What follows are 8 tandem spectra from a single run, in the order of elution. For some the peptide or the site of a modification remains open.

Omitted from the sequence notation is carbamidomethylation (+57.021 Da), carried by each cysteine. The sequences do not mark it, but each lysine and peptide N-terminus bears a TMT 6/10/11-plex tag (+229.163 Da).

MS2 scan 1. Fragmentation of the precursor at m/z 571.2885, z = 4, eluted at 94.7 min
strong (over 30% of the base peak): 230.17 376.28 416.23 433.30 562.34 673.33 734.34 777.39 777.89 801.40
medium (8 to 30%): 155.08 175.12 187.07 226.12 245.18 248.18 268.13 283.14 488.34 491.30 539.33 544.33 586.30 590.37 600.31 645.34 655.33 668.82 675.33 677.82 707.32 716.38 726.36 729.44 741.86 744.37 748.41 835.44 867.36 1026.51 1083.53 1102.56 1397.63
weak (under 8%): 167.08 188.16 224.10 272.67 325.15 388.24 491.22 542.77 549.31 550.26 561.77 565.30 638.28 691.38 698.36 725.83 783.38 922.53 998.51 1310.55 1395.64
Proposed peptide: GEP(+15.99)GSAGPQGPP(+15.99)GPSGEEGK (0.70)
Annotated peaks: y1+ = 376.28 | y2+ = 433.30 | y3+ = 562.34 | y4+ = 691.38 | y5+ = 748.41 | y6+ = 835.44 | y9+ = 1102.56 | y10++ = 600.31 | b2+ = 416.23 | b4+ = 586.30 | b5+ = 673.33 | b6+ = 744.37 | b7+ = 801.40 | b9+ = 1026.51 | b10+ = 1083.53 | y3-H2O+ = 544.33 | y3-H2O++ = 272.67 | b5-H2O+ = 655.33 | b6-H2O+ = 726.36 | b7-H2O+ = 783.38 | a2+ = 388.24 | a5+ = 645.34 | a6+ = 716.38 | a9+ = 998.51 | internal GP = 155.08 | internal GE = 187.07 | internal PQ = 226.12 | internal GPP(+15.99) = 268.13 | internal GPQ = 283.14 | internal GPP(+15.99)G = 325.15 | internal PQGPP(+15.99)G = 550.26 | cleaved tag = 230.17

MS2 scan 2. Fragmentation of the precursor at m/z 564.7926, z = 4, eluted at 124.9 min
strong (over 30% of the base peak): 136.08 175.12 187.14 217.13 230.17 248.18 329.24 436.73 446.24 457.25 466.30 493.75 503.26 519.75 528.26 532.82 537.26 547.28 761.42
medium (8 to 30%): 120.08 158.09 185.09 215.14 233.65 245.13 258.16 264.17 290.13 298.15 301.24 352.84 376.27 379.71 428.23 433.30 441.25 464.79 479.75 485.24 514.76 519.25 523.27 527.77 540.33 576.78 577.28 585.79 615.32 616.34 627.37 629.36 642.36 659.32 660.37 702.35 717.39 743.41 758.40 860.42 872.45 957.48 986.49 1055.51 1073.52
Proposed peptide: VHYENNSPFLTITSM(+15.99)TR as its M+1 isotope (0.90)
Modifications: oxidation on M15
Elemental formula: C96[13C]4H156N25[15N]O31S
Source protein: Dolichyl-diphosphooligosaccharide--protein glycosyltransferase subunit 1 (RPN1, P04843)
Location: 216-232
Species: Homo sapiens
Residues the ladder does not order: L10-T16
Annotated peaks: y1+ = 175.12 | b1+ = 329.24 | b2+ = 466.30 | b2++ = 233.65 | b3+ = 629.36 | b4+ = 758.40 | b4++ = 379.71 | b5+ = 872.45 | b5++ = 436.73 | b6+ = 986.49 | b6++ = 493.75 | b7+ = 1073.52 | b7++ = 537.26 | b8++ = 585.79 | b9++ = 659.32 | y1-NH3+ = 158.09 | y2-H2O+ = 258.16 | y4-CH4SO+ = 446.24 | y5-CH4SO+ = 547.28 | y6-CH4SO+ = 660.37 | y7-CH4SO+ = 761.42 | b7-H2O+ = 1055.51 | b7-H2O++ = 528.26 | b8-H2O++ = 576.78 | b8-NH3++ = 577.28 | a1+ = 301.24 | internal SP = 185.09 | internal LT-CO = 187.14 | internal LT = 215.14 | internal PF-CO = 217.13 | internal PF = 245.13 | immonium F = 120.08 | immonium Y = 136.08 | cleaved tag = 230.17

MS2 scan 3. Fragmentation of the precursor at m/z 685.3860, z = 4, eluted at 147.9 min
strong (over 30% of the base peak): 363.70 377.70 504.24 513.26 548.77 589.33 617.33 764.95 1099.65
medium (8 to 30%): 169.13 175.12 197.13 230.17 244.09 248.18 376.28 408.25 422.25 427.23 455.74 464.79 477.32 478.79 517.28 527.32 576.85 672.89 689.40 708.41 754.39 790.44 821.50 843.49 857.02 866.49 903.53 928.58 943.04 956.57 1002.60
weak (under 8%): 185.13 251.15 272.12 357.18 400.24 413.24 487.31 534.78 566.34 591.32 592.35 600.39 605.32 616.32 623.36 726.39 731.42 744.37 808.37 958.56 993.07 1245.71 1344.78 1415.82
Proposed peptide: CGGLHVGDAILAVNGVNLRDTK as its M+1 isotope (0.99)
Modifications: only the fixed ones
Elemental formula: C112[13C]8H203N33[15N]2O35S
Source protein: Golgi-associated PDZ and coiled-coil motif-containing protein (GOPC, Q9HD26)
Location: 327-348
Species: Homo sapiens
Residues the ladder does not order: C1-G3, G15-R19
Annotated peaks: y1+ = 376.28 | y2+ = 477.32 | y3+ = 592.35 | y8++ = 566.34 | y9+ = 1245.71 | y9++ = 623.36 | y10+ = 1344.78 | y10++ = 672.89 | y11+ = 1415.82 | y11++ = 708.41 | y12++ = 764.95 | y13++ = 821.50 | y14++ = 857.02 | y16++ = 943.04 | b3+ = 504.24 | b4+ = 617.33 | b5+ = 754.39 | b5++ = 377.70 | b6++ = 427.23 | b7++ = 455.74 | b8++ = 513.26 | b9++ = 548.77 | b10++ = 605.32 | y4-NH3+ = 731.42 | y6-NH3+ = 958.56 | a4+ = 589.33 | a5+ = 726.39 | internal AI = 185.13 | internal GDA = 244.09 | internal LH = 251.15 | internal VGD = 272.12 | internal GDAI = 357.18 | cleaved tag = 230.17

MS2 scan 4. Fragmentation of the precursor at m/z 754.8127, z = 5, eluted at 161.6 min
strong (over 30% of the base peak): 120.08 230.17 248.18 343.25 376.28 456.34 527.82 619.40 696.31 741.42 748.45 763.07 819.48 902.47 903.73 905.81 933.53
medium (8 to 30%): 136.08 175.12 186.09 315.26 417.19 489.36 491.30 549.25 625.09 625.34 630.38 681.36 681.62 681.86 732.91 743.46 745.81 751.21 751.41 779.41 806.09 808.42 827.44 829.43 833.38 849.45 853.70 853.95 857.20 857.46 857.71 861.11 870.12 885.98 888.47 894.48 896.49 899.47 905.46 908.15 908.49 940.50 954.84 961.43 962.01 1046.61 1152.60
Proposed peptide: LLYEANLPENFRRPQTDQAVEFFIRDK as its M+2 isotope (0.98)
Modifications: only the fixed ones
Elemental formula: C166[13C]8H269N43[15N]2O48
Source protein: Stromal membrane-associated protein 1 (SMAP1, Q8IYB5)
Location: 96-122
Species: Homo sapiens
Residues the ladder does not order: P8-R13, P14-Q15, T16-D17, Q18-A19, V20-E21, F22-R25
Annotated peaks: y1+ = 376.28 | y2+ = 491.30 | y6++ = 527.82 | y10++ = 741.42 | y12++ = 849.45 | y14++ = 962.01 | y20+++ = 908.15 | b1+ = 343.25 | b2+ = 456.34 | b3+ = 619.40 | b4+ = 748.45 | b5+ = 819.48 | b6+ = 933.53 | b7+ = 1046.61 | b17+++ = 763.07 | b19+++ = 829.43 | y3-NH3+ = 630.38 | y4-NH3+ = 743.46 | y10-NH3++ = 732.91 | a1+ = 315.26 | internal AN = 186.09 | immonium F = 120.08 | immonium Y = 136.08 | cleaved tag = 230.17 | y20+++ iso1 = 908.49

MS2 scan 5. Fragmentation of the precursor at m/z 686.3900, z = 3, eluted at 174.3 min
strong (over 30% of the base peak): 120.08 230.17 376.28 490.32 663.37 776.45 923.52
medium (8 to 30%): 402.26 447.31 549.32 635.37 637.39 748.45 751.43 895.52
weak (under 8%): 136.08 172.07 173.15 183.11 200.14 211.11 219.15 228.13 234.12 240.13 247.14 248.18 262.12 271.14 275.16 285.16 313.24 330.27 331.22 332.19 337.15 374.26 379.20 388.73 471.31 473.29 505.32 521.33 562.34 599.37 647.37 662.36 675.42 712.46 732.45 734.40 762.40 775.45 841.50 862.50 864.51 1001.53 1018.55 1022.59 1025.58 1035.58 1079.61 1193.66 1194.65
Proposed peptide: TAFNLFVGNLNFNK (0.99)
Modifications: only the fixed ones
Elemental formula: C91[13C]8H151N21[15N]2O24
Source protein: Nucleolin (NCL, P19338)
Location: 305-318
Species: Homo sapiens
Residues the ladder does not order: none
Annotated peaks: y1+ = 376.28 | y2+ = 490.32 | y3+ = 637.39 | y4+ = 751.43 | y5+ = 864.51 | y7+ = 1035.58 | b1+ = 331.22 | b2+ = 402.26 | b3+ = 549.32 | b4+ = 663.37 | b5+ = 776.45 | b6+ = 923.52 | b7+ = 1022.59 | b8+ = 1079.61 | b9+ = 1193.66 | y2-NH3+ = 473.29 | y4-NH3+ = 734.40 | y7-NH3+ = 1018.55 | a2+ = 374.26 | a3+ = 521.33 | a4+ = 635.37 | a5+ = 748.45 | a6+ = 895.52 | internal GN = 172.07 | internal NL-CO = 200.14 | internal FV-CO = 219.15 | internal NL = 228.13 | internal FN-CO = 234.12 | internal FV = 247.14 | internal FN = 262.12 | internal VGN = 271.14 | internal GNL = 285.16 | immonium F = 120.08 | cleaved tag = 230.17 | b9+ iso1 = 1194.65

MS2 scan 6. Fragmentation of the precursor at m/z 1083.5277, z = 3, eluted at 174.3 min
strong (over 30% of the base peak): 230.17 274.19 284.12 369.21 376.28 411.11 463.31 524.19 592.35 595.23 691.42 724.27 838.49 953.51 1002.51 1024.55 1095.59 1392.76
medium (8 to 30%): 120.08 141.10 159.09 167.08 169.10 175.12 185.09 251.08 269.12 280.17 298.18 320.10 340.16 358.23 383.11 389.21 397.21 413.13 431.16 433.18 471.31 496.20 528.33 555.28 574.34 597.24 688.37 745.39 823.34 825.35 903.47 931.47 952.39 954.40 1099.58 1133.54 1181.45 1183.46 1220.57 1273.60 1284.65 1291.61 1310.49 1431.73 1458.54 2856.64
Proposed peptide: QLGCGWAMSAPGNAWFGQGSGPIALDDVR as its M+1 isotope (0.98)
Modifications: only the fixed ones
Elemental formula: C140[13C]4H216N39[15N]O42S2
Source protein: Scavenger receptor cysteine-rich domain-containing protein DMBT1 (DMBT1, Q9UGM3)
Location: 142-170
Species: Homo sapiens
Residues the ladder does not order: P11-W15, G17-Q18, G19-D26
Annotated peaks: y1+ = 175.12 | y2+ = 274.19 | y3+ = 389.21 | y11+ = 1099.58 | y13+ = 1284.65 | y14+ = 1431.73 | b1+ = 358.23 | b2+ = 471.31 | b3+ = 528.33 | b4+ = 688.37 | b5+ = 745.39 | b6+ = 931.47 | b7+ = 1002.51 | b8+ = 1133.54 | b9+ = 1220.57 | b10+ = 1291.61 | y10-H2O+ = 1024.55 | b10-H2O+ = 1273.60 | a6+ = 903.47 | internal PGN = 269.12 | internal APGN = 340.16 | immonium F = 120.08 | immonium W = 159.09 | cleaved tag = 230.17

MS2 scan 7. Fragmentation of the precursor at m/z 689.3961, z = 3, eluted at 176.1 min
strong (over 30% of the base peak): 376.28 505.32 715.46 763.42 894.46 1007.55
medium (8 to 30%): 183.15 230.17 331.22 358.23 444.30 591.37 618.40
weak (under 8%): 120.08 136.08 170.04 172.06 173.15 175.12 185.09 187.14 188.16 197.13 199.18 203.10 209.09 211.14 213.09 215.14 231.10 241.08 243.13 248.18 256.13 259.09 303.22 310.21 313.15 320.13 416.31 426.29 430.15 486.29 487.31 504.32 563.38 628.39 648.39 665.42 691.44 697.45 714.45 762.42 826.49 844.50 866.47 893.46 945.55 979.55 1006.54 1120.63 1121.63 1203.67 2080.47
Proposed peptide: TIFGDMLLTEPLEK as its M+1 isotope (0.99)
Modifications: only the fixed ones
Elemental formula: C89[13C]8H159N17[15N]2O27S
Source protein: 1-phosphatidylinositol 4,5-bisphosphate phosphodiesterase beta-2 (PLCB2, Q00722)
Location: 426-439
Species: Homo sapiens
Residues the ladder does not order: none
Annotated peaks: y1+ = 376.28 | y2+ = 505.32 | y3+ = 618.40 | y4+ = 715.46 | y4++ = 358.23 | y5+ = 844.50 | y6+ = 945.55 | b1+ = 331.22 | b2+ = 444.30 | b3+ = 591.37 | b4+ = 648.39 | b5+ = 763.42 | b6+ = 894.46 | b7+ = 1007.55 | b8+ = 1120.63 | y2-H2O+ = 487.31 | y4-H2O+ = 697.45 | y5-H2O+ = 826.49 | b2-H2O+ = 426.29 | b9-H2O+ = 1203.67 | a1+ = 303.22 | a2+ = 416.31 | a3+ = 563.38 | a6+ = 866.47 | a7+ = 979.55 | internal PL-CO = 183.15 | internal LT-CO = 187.14 | internal LT-H2O = 197.13 | internal TE-CO = 203.10 | internal PL = 211.14 | internal TE-H2O = 213.09 | internal LT = 215.14 | internal TE = 231.10 | internal LE = 243.13 | internal FGD = 320.13 | immonium F = 120.08 | cleaved tag = 230.17 | b8+ iso1 = 1121.63

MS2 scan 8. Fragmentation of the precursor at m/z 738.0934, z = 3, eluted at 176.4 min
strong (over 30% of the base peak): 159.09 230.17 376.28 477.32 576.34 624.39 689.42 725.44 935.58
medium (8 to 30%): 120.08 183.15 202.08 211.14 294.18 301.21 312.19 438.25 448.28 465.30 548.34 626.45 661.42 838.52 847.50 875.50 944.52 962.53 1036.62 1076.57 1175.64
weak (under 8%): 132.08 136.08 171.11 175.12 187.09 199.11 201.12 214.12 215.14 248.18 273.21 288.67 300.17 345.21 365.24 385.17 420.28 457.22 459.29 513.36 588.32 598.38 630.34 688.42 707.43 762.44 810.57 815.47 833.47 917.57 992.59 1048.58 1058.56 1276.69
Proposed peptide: AFQLWSNVTPLTFTK as its M+1 isotope (0.99)
Modifications: only the fixed ones
Elemental formula: C100[13C]8H165N21[15N]2O26
Source protein: Interstitial collagenase (MMP1, P03956)
Location: 137-151
Species: Homo sapiens
Residues the ladder does not order: none
Annotated peaks: y1+ = 376.28 | y2+ = 477.32 | y3+ = 624.39 | y4+ = 725.44 | y5+ = 838.52 | y6+ = 935.58 | y7+ = 1036.62 | b1+ = 301.21 | b2+ = 448.28 | b3+ = 576.34 | b4+ = 689.42 | b5+ = 875.50 | b6+ = 962.53 | b7+ = 1076.57 | b8+ = 1175.64 | b9+ = 1276.69 | y4-H2O+ = 707.43 | y6-H2O+ = 917.57 | y6-H2O++ = 459.29 | b6-H2O+ = 944.52 | b7-H2O+ = 1058.56 | a1+ = 273.21 | a2+ = 420.28 | a3+ = 548.34 | a4+ = 661.42 | a5+ = 847.50 | a7+ = 1048.58 | internal TP-CO = 171.11 | internal PL-CO = 183.15 | internal TP = 199.11 | internal VT = 201.12 | internal SN = 202.08 | internal PL = 211.14 | internal NV = 214.12 | internal LT = 215.14 | internal TPL-H2O = 294.18 | internal LW = 300.17 | internal TPL = 312.19 | immonium F = 120.08 | immonium W = 159.09 | cleaved tag = 230.17

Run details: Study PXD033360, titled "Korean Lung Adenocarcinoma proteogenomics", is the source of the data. Sample source (organism): Homo sapiens. Sample details: material: lung tissue; clinical group: never-smoker lung adenocarcinoma without EGFR or ALK alteration; extract: tryptic peptides, high-pH reversed-phase fraction, global proteome; fraction: 9. The peptides come from proteins digested with trypsin. Instrument: Q Exactive; fragmentation: HCD.